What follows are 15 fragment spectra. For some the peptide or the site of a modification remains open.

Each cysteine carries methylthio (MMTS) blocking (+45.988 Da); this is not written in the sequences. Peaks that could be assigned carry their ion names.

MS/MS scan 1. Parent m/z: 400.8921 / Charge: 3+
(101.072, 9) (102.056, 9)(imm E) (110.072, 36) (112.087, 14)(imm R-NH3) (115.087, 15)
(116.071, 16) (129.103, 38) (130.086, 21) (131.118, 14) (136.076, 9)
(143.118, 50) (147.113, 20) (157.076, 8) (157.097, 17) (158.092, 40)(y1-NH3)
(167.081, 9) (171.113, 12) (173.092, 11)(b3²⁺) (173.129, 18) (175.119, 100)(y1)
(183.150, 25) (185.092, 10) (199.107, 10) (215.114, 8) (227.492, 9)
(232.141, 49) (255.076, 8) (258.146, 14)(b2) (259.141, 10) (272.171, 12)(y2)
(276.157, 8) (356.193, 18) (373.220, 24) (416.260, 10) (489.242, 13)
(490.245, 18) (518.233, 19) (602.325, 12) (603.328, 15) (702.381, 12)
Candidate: KESAVNLNAPR with an M+2 precursor
Confidence: speculative

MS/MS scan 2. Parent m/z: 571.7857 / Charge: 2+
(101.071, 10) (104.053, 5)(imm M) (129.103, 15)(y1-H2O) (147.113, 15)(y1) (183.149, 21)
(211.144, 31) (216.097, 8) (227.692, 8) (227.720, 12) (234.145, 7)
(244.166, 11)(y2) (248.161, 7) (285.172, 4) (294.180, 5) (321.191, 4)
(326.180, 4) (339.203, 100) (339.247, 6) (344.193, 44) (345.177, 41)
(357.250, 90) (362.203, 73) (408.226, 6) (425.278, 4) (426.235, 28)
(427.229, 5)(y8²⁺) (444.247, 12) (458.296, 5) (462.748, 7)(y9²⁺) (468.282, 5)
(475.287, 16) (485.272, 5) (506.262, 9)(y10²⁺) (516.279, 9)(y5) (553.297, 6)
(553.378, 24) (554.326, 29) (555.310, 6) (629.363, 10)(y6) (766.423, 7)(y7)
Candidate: MSASHIASNPK
Confidence: good
Formula: C47H79N15O16S
Precursor error: +1.6 ppm
Intensity explained: 13%

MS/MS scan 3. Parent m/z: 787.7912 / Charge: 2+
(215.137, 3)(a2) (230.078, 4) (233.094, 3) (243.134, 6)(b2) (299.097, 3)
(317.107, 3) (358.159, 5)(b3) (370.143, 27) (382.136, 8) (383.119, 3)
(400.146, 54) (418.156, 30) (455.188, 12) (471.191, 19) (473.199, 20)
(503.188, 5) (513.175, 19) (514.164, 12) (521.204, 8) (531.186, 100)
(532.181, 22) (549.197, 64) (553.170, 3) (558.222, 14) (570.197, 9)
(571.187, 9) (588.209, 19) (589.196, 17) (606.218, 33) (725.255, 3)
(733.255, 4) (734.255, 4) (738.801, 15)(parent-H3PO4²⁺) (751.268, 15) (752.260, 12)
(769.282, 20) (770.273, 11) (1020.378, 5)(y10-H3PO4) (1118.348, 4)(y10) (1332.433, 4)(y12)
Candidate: IEDVGSDEEDDS[Phospho]GK
Confidence: tentative
Alternative assignments: IEDVGS[Phospho]DEEDDSGK, speculative
These differ only in where the modification sits.

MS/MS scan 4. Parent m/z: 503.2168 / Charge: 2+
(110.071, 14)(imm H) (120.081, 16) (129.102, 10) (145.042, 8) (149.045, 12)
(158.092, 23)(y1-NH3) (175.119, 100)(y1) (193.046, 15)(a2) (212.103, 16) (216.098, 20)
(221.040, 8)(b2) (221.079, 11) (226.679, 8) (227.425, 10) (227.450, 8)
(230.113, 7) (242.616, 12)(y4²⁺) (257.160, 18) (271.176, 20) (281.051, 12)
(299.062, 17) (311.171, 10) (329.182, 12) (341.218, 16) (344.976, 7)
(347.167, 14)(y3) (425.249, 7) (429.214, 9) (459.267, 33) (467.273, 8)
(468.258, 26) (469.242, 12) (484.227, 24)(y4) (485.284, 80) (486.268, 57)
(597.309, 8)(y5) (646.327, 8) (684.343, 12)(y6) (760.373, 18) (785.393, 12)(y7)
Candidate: ACTSIHGDR
Confidence: firm
Formula: C38H64N14O14S2
Precursor error: +2.2 ppm
Intensity explained: 33%

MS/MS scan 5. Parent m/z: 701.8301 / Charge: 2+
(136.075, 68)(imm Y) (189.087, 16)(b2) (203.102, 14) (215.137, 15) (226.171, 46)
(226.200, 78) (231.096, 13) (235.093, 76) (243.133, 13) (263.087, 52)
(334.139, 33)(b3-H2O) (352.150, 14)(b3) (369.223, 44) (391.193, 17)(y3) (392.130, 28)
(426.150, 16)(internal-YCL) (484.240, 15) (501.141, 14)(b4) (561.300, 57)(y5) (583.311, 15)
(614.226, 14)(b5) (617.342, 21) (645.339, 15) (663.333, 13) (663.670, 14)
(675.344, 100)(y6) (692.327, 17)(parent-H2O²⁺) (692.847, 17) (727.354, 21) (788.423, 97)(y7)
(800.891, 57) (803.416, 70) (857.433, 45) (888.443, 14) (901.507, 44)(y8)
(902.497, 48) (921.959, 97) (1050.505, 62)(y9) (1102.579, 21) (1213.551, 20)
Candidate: STYCLLNGLTDR with an M+1 precursor
Confidence: firm
Formula: C58H96N16O20S2
Intensity explained: 39%

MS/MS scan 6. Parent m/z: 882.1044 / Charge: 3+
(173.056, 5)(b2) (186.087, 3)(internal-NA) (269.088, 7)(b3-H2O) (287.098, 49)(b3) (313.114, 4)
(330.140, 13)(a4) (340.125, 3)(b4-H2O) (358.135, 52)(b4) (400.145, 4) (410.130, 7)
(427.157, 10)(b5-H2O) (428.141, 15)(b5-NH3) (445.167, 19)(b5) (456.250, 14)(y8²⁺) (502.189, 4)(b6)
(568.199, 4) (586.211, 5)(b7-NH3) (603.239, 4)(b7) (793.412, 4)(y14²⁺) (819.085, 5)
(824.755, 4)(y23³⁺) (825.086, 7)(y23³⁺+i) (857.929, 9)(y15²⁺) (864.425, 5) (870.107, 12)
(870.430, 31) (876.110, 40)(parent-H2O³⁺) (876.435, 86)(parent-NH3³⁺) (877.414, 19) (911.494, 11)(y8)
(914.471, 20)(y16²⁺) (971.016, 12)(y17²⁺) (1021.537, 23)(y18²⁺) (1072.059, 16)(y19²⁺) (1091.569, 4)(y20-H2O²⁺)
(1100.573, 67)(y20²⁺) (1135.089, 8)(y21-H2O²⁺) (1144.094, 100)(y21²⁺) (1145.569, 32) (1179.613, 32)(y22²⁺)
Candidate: DGNASGTTLLEALDCILPPTRPTDK
Confidence: good
Formula: C111H186N30O40S2
Precursor error: +1.1 ppm
Intensity explained: 84%

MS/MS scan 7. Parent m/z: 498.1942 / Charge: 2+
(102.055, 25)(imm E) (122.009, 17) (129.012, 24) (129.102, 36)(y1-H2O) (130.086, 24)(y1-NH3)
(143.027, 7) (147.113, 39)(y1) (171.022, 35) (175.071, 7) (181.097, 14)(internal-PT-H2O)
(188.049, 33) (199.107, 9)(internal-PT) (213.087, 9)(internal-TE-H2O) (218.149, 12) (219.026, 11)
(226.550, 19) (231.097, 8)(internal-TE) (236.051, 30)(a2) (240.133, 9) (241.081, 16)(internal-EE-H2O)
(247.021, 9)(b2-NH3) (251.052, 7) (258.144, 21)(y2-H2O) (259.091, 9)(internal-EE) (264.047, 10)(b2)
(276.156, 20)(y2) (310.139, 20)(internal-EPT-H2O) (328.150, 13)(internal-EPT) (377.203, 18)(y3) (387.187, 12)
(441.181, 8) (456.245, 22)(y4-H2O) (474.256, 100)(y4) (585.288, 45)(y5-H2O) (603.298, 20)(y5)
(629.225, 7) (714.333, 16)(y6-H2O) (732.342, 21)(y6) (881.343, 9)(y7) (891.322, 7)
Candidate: NCEEPTEK
Confidence: firm
Formula: C38H62N10O17S2
Precursor error: +0.3 ppm
Intensity explained: 72%

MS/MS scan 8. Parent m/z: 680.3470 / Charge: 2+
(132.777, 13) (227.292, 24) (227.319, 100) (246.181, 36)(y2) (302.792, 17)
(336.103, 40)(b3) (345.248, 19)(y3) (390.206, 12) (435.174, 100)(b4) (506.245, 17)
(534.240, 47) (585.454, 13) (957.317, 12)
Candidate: SVCVRAHESVVK
Confidence: speculative

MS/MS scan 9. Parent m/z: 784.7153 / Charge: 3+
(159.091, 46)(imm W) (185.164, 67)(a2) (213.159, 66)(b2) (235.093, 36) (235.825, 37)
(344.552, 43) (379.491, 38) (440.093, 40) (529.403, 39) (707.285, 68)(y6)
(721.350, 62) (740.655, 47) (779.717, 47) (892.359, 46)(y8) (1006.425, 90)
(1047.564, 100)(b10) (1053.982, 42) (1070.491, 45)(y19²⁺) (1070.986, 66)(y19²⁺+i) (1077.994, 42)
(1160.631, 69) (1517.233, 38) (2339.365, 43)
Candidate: IVGAPMHDLLLWNNATVTTCH
Confidence: good
Formula: C103H162N28O29S3
Precursor error: +0.7 ppm
Intensity explained: 41%

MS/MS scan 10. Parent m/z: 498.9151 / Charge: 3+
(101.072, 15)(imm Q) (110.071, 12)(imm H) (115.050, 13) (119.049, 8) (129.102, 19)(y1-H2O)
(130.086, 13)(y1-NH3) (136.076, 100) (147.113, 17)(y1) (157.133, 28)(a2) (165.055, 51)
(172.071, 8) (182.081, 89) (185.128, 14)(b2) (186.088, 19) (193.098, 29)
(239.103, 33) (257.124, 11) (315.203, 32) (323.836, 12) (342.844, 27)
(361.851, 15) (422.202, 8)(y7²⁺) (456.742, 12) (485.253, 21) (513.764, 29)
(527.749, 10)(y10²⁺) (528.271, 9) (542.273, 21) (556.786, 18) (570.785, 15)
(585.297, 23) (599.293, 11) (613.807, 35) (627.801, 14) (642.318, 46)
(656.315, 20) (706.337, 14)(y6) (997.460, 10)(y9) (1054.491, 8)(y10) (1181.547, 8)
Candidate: IAGQAGPGHSNTQEK
Confidence: good
Formula: C61H99N21O23
Precursor error: +0.8 ppm
Intensity explained: 19%

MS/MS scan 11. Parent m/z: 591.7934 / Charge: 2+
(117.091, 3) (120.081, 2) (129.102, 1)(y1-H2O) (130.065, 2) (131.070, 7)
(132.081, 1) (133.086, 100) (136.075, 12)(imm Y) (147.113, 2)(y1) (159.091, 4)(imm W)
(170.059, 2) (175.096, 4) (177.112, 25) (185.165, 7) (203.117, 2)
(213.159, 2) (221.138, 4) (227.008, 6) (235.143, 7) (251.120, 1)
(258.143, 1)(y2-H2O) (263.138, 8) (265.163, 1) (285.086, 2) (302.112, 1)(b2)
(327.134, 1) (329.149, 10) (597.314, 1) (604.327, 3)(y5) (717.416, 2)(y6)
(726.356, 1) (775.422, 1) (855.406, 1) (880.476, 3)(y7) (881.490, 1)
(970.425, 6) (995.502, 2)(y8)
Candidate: WDYLTQVEK with an M+1 precursor
Confidence: good
Formula: C55H80N12O17
Intensity explained: 14%

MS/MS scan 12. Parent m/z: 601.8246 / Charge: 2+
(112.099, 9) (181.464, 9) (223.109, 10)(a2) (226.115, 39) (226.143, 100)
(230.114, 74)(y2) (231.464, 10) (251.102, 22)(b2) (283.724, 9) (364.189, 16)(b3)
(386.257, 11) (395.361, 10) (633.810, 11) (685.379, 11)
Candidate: SYILTQGPLPN
Confidence: fair

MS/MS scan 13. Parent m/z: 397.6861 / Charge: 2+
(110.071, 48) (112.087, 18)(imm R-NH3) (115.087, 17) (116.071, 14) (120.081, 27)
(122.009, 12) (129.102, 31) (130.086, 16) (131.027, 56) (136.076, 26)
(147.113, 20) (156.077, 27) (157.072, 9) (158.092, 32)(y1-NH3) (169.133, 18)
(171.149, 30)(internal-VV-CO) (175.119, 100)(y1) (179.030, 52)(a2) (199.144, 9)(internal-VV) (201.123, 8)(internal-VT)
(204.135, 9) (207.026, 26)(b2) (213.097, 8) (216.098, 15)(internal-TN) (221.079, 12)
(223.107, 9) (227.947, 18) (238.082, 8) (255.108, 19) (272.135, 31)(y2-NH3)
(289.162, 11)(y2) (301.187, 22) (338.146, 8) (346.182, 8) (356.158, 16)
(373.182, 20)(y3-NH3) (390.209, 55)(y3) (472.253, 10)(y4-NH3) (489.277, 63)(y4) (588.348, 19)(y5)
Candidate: GCVVTNR
Confidence: firm
Formula: C30H55N11O10S2
Precursor error: +0.2 ppm
Intensity explained: 52%

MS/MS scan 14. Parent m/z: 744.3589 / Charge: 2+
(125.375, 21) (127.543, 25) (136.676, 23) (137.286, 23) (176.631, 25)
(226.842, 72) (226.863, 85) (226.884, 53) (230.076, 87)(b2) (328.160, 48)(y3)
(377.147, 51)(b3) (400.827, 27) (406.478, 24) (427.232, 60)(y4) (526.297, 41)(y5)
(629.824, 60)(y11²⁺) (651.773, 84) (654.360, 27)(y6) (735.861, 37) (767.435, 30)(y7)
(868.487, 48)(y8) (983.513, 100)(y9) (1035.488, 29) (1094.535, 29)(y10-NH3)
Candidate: DNFQDTLQVVTAH
Confidence: firm
Formula: C64H98N18O23
Precursor error: -1.3 ppm
Intensity explained: 52%

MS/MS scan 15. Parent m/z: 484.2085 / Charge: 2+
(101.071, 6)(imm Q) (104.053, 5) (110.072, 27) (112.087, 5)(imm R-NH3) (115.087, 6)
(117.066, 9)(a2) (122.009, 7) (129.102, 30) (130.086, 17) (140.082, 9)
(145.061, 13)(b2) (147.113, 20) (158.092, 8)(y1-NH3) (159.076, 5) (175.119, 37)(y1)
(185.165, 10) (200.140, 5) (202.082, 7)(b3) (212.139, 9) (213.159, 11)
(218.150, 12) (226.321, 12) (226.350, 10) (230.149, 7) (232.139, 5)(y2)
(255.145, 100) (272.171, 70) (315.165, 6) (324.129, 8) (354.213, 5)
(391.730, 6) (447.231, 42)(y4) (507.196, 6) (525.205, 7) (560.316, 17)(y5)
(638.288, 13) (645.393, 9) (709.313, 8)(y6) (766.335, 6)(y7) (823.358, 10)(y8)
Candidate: SGGGCISQGR
Confidence: firm
Formula: C35H62N14O14S2
Precursor error: +1.4 ppm
Intensity explained: 29%

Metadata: Organism of origin: Homo sapiens. Digested with trypsin. Analysis was carried out on Q Exactive HF-X.